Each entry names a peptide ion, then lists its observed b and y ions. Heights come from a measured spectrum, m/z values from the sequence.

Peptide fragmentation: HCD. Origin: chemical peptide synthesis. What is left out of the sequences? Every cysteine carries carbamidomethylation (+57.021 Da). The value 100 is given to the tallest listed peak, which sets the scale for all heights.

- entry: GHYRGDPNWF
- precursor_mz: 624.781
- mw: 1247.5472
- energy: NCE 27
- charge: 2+
166.086, 11 "y1";
195.088, 19 "b2";
343.654, 4 "b6^2+";
352.166, 16 "y2";
358.151, 2 "b3";
392.180, 2 "b7^2+";
449.202, 41 "b8^2+";
466.208, 1 "y3";
514.252, 3 "b4";
527.741, 7 "y8^2+";
542.241, 44 "b9^2+";
563.261, 10 "y4";
686.300, 53 "b6";
783.353, 4 "b7";
891.411, 2 "y7";
897.396, 100 "b8";
1054.474, 14 "y8";
1083.475, 7 "b9"

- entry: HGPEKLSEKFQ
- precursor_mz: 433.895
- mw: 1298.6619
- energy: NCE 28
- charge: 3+
147.076, 26 "y1";
195.088, 29 "b2";
275.143, 5 "b5^2+";
294.145, 15 "y2";
319.661, 6 "y5^2+";
331.685, 58 "b6^2+";
375.201, 13 "b7^2+";
376.203, 19 "y6^2+";
421.183, 47 "b4";
422.240, 20 "y3";
439.722, 8 "b8^2+";
440.250, 8 "y7^2+";
503.769, 12 "b9^2+";
549.278, 61 "b5";
551.282, 22 "y4";
553.298, 19 "y9^2+";
577.304, 24 "b10^2+";
581.809, 51 "y10^2+";
638.314, 100 "y5";
751.398, 22 "y6";
878.437, 3 "b8"

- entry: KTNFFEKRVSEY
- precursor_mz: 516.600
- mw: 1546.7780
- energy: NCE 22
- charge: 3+
182.081, 29 "y1";
391.214, 12 "y6^2+";
659.825, 24 "y10^2+";
683.859, 65 "b11^2+";
710.349, 100 "y11^2+";
767.372, 6 "b6"

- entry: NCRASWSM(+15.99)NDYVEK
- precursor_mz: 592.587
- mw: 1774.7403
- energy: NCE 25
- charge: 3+
147.113, 22 "y1";
275.081, 6 "b2";
276.155, 26 "y2";
295.129, 9 "b5^2+";
375.224, 19 "y3";
384.182, 4 "y6^2+";
388.169, 24 "b6^2+";
431.182, 5 "b3";
431.685, 24 "b7^2+";
457.700, 18 "y7^2+";
501.216, 56 "y8^2+";
502.219, 24 "b4";
538.287, 29 "y4";
562.224, 6 "b9^2+";
589.251, 74 "b5";
594.255, 19 "y9^2+";
619.737, 16 "b10^2+";
637.772, 6 "y10^2+";
653.314, 31 "y5";
701.269, 8 "b11^2+";
751.341, 45 "y12^2+";
767.357, 100 "y6";
775.330, 70 "b6";
815.325, 24 "b13^2+";
831.356, 29 "y13^2+";
862.362, 20 "b7";
914.392, 51 "y7";
1001.424, 73 "y8";
1009.398, 5 "b8"

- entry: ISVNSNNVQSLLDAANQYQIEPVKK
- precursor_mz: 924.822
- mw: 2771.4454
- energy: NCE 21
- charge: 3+
147.113, 3 "y1";
201.123, 39 "b2";
275.208, 3 "y2";
300.192, 11 "b3";
414.235, 28 "b4";
471.329, 22 "y4";
501.267, 8 "b5";
600.372, 8 "y5";
615.310, 6 "b6";
623.843, 8 "y10^2+";
659.362, 6 "y11^2+";
694.880, 11 "y12^2+";
713.456, 3 "y6";
729.353, 6 "b7";
752.394, 11 "y13^2+";
808.936, 11 "y14^2+";
828.421, 11 "b8";
841.514, 6 "y7";
865.478, 8 "y15^2+";
908.994, 28 "y16^2+";
956.480, 6 "b9";
973.023, 56 "y17^2+";
1004.578, 6 "y8";
1022.557, 28 "y18^2+";
1079.579, 28 "y19^2+";
1136.600, 44 "y20^2+";
1180.116, 64 "y21^2+";
1237.138, 100 "y22^2+";
1246.679, 3 "y10";
1286.672, 25 "y23^2+";
1330.188, 19 "y24^2+"

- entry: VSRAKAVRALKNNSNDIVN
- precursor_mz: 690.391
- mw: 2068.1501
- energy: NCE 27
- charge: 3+
133.061, 44 "y1";
232.129, 50 "y2";
526.838, 11 "b10^2+";
590.885, 11 "b11^2+";
679.363, 11 "y12^2+";
704.928, 11 "b13^2+";
748.444, 6 "b14^2+";
805.466, 17 "b15^2+";
862.979, 100 "b16^2+";
863.982, 17 "y16^2+";
919.521, 94 "b17^2+";
969.056, 44 "b18^2+"

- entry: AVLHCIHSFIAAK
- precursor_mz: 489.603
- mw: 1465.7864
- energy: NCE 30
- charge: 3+
147.113, 44 "y1";
171.113, 44 "b2";
218.150, 22 "y2";
289.187, 15 "y3";
387.219, 6 "y7^2+";
402.271, 6 "y4";
416.218, 13 "b7^2+";
459.734, 26 "b8^2+";
523.776, 28 "y9^2+";
533.269, 18 "b9^2+";
549.340, 6 "y5";
581.286, 5 "b5";
589.811, 17 "b10^2+";
592.306, 100 "y10^2+";
625.329, 15 "b11^2+";
636.372, 26 "y6";
648.848, 69 "y11^2+";
694.370, 5 "b6";
698.382, 5 "y12^2+";
773.430, 19 "y7";
886.515, 6 "y8";
1046.545, 29 "y9"

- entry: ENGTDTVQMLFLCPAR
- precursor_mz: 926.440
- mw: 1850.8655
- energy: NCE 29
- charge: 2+
175.119, 10 "y1";
244.093, 4 "b2";
301.114, 2 "b3";
343.209, 44 "y3";
503.239, 51 "y4";
616.324, 35 "y5";
618.237, 3 "b6";
717.305, 3 "b7";
763.392, 63 "y6";
876.476, 42 "y7";
1007.516, 55 "y8";
1135.575, 100 "y9";
1234.644, 30 "y10";
1335.691, 16 "y11";
1450.718, 14 "y12";
1551.766, 5 "y13"

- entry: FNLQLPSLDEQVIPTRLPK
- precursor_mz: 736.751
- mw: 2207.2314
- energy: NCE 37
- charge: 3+
147.113, 4 "y1";
244.166, 15 "y2";
262.119, 63 "b2";
357.250, 3 "y3";
375.203, 19 "b3";
503.261, 3 "b4";
513.351, 2 "y4";
614.398, 5 "y5";
616.345, 3 "b5";
711.451, 100 "y6";
796.954, 12 "y14^2+";
824.535, 32 "y7";
923.604, 21 "y8";
1051.662, 11 "y9";
1180.705, 10 "y10";
1295.732, 12 "y11";
1408.816, 3 "y12";
1495.848, 4 "y13";
1592.901, 10 "y14"